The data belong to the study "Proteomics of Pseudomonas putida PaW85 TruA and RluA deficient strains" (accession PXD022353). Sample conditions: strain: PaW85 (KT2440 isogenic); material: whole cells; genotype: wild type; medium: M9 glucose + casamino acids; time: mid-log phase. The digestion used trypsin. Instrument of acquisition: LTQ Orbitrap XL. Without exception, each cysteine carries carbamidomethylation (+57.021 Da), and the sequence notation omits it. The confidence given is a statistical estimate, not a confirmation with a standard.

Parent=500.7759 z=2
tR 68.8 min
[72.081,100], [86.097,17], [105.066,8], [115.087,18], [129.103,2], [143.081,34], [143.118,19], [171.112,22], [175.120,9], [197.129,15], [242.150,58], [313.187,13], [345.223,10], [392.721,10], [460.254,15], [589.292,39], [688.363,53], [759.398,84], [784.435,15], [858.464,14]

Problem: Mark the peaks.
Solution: 72.081 [immonium V] | 115.087 [a2] | 143.081 [b2] | 143.118 [int(AV-CO)] | 171.112 [int(AV)] | 175.120 [y1] | 242.150 [b3] | 313.187 [b4] | 345.223 [y3] | 460.254 [y4] | 589.292 [y5] | 688.363 [y6] | 759.398 [y7] | 858.464 [y8]

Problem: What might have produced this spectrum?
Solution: AAVAVEDAVR
Confidence in the match: 99%

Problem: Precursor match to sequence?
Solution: The calculated value is m/z 500.7747, and the resulting error is +2.3 ppm.

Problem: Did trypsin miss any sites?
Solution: No, none.